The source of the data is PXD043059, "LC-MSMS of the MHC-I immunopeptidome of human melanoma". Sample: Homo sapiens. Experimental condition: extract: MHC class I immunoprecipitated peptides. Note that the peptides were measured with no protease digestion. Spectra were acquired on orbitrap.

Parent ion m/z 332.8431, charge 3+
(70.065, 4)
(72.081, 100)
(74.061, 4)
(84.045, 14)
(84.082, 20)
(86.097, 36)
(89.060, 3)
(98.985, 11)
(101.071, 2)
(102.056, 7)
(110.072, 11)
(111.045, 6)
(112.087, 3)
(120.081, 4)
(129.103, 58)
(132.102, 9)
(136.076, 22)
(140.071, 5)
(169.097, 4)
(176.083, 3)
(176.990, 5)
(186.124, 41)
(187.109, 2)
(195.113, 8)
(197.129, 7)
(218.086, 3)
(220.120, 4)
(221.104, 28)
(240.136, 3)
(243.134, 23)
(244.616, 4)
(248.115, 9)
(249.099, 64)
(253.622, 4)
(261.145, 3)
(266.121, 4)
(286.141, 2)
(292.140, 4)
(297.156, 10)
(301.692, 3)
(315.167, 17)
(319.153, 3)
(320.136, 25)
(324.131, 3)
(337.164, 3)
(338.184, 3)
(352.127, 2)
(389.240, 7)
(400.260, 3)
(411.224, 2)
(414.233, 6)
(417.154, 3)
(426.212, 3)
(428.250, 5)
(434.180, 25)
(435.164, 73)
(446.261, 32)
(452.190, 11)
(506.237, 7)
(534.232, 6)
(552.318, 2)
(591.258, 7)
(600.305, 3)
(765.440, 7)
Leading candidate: QHADVGKEL (0.99)
Mods: none
Molecular formula: C42H69N13O15
Monoisotopic mass: 995.5036 Da
Mass error: +3.9 ppm
Intensity explained: 71%
Cleavages seen: 6 of 8
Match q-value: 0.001
Protein match: Fanconi anemia group D2 protein (FANCD2, Q9BXW9)
Neutral mass: 995.507 Da
Order not fixed by the main ion series: Q1-A3
Fragment matches: 72.081 (immonium V), 84.045 (immonium E-H2O), 84.082 (immonium K-NH3), 86.097 (immonium L/I), 101.071 (a1), 102.056 (immonium E), 110.072 (immonium H), 132.102 (y1), 186.124 (internal GK), 218.086 (b4-NH3²⁺), 243.134 (y2-H2O), 248.115 (b2-H2O), 249.099 (b2-NH3), 261.145 (y2), 286.141 (internal ADV), 297.156 (internal GKE-H2O), 315.167 (internal GKE), 319.153 (b3-H2O), 320.136 (b3-NH3), 324.131 (internal HAD), 337.164 (b3), 389.240 (y3), 414.233 (internal VGKE), 428.250 (y4-H2O), 434.180 (b4-H2O), 435.164 (b4-NH3), 446.261 (y4), 452.190 (b4), 534.232 (b5-NH3), 591.258 (b6-NH3)